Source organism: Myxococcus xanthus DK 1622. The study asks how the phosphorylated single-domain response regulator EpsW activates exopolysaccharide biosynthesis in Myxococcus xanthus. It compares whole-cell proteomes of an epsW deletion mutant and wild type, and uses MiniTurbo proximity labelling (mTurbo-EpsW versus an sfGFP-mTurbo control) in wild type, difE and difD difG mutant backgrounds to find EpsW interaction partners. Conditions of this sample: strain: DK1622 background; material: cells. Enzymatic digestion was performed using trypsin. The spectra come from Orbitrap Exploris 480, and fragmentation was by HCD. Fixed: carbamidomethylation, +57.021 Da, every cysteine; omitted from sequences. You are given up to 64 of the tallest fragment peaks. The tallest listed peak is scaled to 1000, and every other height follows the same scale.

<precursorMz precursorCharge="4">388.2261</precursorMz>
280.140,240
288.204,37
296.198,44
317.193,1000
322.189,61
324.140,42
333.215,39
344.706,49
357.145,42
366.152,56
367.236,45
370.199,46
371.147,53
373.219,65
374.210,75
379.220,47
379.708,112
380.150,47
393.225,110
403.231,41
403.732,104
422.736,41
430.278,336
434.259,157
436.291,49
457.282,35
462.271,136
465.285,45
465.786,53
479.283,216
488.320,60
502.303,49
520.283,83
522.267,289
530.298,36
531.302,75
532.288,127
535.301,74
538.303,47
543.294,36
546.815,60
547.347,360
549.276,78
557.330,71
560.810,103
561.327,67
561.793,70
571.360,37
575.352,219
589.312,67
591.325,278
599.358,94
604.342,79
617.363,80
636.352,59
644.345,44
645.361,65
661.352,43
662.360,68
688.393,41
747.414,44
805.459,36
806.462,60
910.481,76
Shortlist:
1. AHALEPKPLYLAAR	very high, 99%
Modified residues: none
Molecular formula: C72H116N20O18
Calculated mass: 1548.8776 Da
Intensity explained: 42%
What each peak is: y3 at 317.193, y4 at 430.278, b3 at 280.140, b4 at 393.225, b5 at 522.267, b7 at 747.414, b7(2+) at 374.210, b8(2+) at 422.736, b9(2+) at 479.283, b10(2+) at 560.810, b13(2+) at 688.393, int(HAL) at 322.189, int(PKPL) at 436.291, int(KPLY) at 502.303, int(PKPLY) at 599.358